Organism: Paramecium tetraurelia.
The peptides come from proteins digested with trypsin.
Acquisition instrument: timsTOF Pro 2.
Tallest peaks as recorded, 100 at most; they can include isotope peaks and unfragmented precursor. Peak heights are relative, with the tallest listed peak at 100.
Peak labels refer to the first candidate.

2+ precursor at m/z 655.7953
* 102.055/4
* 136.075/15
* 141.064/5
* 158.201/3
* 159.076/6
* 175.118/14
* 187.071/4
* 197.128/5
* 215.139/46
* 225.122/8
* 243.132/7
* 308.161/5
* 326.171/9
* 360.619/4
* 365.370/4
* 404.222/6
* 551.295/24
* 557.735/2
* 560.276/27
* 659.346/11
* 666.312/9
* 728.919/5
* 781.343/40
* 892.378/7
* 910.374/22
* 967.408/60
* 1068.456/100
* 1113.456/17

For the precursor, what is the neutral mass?
From (m/z − 1.00728) × 2 we get 1309.576 Da.

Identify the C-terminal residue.
Arginine, R.

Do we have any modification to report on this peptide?
No modification to report.

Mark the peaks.
a1 at 102.055 | internal TG-H2O at 141.064 | internal TG at 159.076 | y1 at 175.118 | internal GE at 187.071 | a2 at 215.139 | b2-H2O at 225.122 | b2 at 243.132 | b3-H2O at 326.171 | y3 at 404.222 | y4 at 551.295 | y5 at 666.312 | y6 at 781.343 | y7-H2O at 892.378 | y7 at 910.374 | y8 at 967.408 | y9 at 1068.456

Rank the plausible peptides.
ELTGEDDFTQR, probability 99%

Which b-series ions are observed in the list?
b2.